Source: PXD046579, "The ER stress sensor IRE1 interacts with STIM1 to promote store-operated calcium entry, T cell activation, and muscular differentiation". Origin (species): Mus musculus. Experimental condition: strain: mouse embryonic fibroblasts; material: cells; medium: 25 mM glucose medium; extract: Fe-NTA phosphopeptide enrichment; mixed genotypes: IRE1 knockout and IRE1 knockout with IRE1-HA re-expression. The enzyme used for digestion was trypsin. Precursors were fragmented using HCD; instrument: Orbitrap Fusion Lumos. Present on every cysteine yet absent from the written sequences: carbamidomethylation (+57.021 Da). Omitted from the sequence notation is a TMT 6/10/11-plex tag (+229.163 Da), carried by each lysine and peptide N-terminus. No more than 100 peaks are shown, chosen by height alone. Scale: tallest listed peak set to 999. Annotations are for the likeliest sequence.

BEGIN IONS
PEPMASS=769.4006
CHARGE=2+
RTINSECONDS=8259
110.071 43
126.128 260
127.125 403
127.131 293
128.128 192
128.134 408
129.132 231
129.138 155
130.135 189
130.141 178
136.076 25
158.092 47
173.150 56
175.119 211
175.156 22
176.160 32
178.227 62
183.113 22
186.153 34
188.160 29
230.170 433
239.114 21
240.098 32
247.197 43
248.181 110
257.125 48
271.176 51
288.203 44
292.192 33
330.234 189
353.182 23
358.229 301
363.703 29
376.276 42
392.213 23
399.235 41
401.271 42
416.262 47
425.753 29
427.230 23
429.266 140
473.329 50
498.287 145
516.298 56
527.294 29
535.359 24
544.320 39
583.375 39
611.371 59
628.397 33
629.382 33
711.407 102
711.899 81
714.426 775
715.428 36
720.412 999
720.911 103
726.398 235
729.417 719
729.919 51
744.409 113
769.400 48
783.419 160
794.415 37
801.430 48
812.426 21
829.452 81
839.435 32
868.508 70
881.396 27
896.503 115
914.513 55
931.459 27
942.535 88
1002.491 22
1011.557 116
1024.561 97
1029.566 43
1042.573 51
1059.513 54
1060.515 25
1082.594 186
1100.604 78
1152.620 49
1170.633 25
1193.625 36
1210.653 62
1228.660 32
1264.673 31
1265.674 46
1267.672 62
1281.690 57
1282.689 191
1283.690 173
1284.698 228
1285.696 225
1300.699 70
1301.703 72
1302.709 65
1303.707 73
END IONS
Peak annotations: y1 175.119; y2 288.203; y3 416.262; y4 544.320; y6 714.426; y7 829.452; y8 942.535; b1 358.229; b2 429.266; b6 881.396; y1-NH3 158.092; y2-NH3 271.176; y3-NH3 399.235; y4-NH3 527.294; y7-NH3 812.426; y9-H3PO4 1011.557; y10-H3PO4 1082.594; b3-H3PO4 498.287; b4-H3PO4 611.371; b5-H3PO4 726.398; b6-H3PO4 783.419; b7-H3PO4 896.503; b8-H3PO4 1024.561; b9-H3PO4 1152.620; a1 330.234; a2 401.271; p-H3PO4 2+ 720.412; p 2+ 769.400; int. QQ 257.125; int. GLQQ 427.230; tag ion 230.170; tag reporter 126.128; tag reporter 127.125; tag reporter 127.131; tag reporter 128.128; tag reporter 128.134; tag reporter 129.132; tag reporter 129.138; tag reporter 130.135; tag reporter 130.141; y6 13C 715.428; p-H3PO4 2+ 13C 720.911
Leading candidate: QAS[+79.9663]LDGLQQLR
Estimated confidence: 99%
Formula: C59[13C]4H110N18[15N]O23P
Mass error: +0.2 ppm
Backbone bonds with an ion: 10 of 10
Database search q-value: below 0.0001
Species: Mus musculus
Measured neutral mass: 1536.787 Da